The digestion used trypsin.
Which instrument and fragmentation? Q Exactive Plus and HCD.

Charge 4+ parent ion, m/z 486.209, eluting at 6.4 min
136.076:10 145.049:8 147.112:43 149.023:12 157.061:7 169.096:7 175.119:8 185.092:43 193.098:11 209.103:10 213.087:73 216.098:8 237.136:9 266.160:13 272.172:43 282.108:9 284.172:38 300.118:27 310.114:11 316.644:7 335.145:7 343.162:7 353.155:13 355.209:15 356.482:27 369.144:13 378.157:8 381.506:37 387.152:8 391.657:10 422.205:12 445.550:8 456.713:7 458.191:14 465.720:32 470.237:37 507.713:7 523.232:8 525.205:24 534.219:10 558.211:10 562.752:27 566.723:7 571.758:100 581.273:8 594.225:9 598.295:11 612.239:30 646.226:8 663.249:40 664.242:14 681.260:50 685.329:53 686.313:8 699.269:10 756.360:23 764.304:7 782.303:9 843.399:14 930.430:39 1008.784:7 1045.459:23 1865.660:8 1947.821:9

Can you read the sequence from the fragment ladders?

Precursor m/z = 486.209, charge = 4+, neutral mass = 1940.807 Da.

y ladder, starting at 19.018 for water plus a proton, read from the C-terminus:
y1 147.112: +128.094 = K
y2 284.172: +137.060 = H
y3 355.209: +71.037 = A
y4 470.237: +115.028 = D
y5 598.295: +128.058 = Q
y6 685.329: +87.034 = S
y7 756.360: +71.031 = A
y8 843.399: +87.039 = S
y9 930.430: +87.031 = S
y10 1045.459: +115.029 = D
Last y ion to MH+: 896.36 = a gap that this step does not resolve

In the b series, reading runs from the N-terminus and begins at a proton (1.007):
b2 216.098: +215.091 = a gap, perhaps N + T, or Q + S
b3 353.155: +137.057 = H
b5 525.205: +172.050 = a gap, perhaps D + G
b6 612.239: +87.034 = S
b7 699.269: +87.030 = S

From b 699.269, y 1045.459 and the neutral mass: 198.09 = a gap, perhaps P + T

These singly charged ions give only part of the sequence: {215.091}H{172.050}SS{198.09}DSSASQDAHK.

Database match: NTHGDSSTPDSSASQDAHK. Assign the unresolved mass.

Gap 215.091 -> NT (215.091)
Gap 172.050 -> GD (172.048)
Gap 198.09 -> TP (198.100)
The peptide's calculated mass is 1940.810 Da.

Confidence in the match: 99%
What each peak is: 147.11 [y1], 185.09 [int. PD-CO], 209.10 [int. AH], 213.09 [int. PD], 216.10 [b2], 266.16 [y2-H2O], 282.11 [int. PDS-H2O], 284.17 [y2], 300.12 [int. PDS], 310.11 [int. HGD], 335.15 [b3-H2O], 343.16 [y6++], 353.16 [b3], 355.21 [y3], 381.51 [y11+++], 387.15 [int. PDSS], 391.66 [b8-H2O++], 422.21 [y8++], 456.71 [y9-H2O++], 458.19 [int. PDSSA], 465.72 [y9++], 470.24 [y4], 523.23 [y10++], 525.21 [b5], 562.75 [y11-H2O++], 571.76 [y11++], 581.27 [y5-NH3], 594.23 [b6-H2O], 598.30 [y5], 612.24 [b6], 681.26 [b7-H2O], 685.33 [y6], 699.27 [b7], 756.36 [y7], 782.30 [b8-H2O], 843.40 [y8], 930.43 [y9], 1045.46 [y10]